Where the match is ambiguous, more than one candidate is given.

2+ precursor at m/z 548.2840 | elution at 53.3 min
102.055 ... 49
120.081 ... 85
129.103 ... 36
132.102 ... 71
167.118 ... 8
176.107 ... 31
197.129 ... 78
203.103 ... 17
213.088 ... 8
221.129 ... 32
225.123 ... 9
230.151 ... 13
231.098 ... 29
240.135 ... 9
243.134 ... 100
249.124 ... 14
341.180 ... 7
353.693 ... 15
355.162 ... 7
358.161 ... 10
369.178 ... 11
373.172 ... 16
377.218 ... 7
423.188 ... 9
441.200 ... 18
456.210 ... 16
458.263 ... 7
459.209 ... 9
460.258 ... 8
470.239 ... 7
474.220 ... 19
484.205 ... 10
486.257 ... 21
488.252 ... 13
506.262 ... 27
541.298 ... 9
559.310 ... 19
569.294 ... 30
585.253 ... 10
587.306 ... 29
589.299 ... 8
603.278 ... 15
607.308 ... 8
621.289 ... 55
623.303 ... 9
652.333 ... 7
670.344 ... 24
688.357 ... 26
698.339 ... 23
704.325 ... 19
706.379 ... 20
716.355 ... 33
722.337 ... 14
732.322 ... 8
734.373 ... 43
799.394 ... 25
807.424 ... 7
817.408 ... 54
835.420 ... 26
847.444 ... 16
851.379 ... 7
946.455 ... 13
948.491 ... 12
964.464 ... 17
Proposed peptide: FTKEDLTEI (confidence 0.99)
PTMs: none
Elemental formula: C49H78N10O18
Bonds covered: 8 of 8
Fragment annotation: imm E 102.055 | imm F 120.081 | y1 132.102 | internal TE-CO 203.103 | internal TE-H2O 213.088 | a2 221.129 | internal TK 230.151 | internal TE 231.098 | y2-H2O 243.134 | b2 249.124 | internal KED-H2O 355.162 | internal EDL 358.161 | internal KED 373.172 | b3 377.218 | internal EDLT 459.209 | b8-NH3++ 474.220 | internal KEDL 486.257 | b4-H2O 488.252 | b4 506.262 | b5-H2O 603.278 | b5 621.289 | a6 706.379 | b6 734.373 | a7 807.424 | b7-H2O 817.408 | b7 835.420 | y7 847.444 | b8-H2O 946.455 | y8 948.491 | b8 964.464

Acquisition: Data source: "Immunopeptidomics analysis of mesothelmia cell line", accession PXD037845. Species sampled: Homo sapiens. The experiment did not involve protease digestion of the sample. Run on Orbitrap Fusion.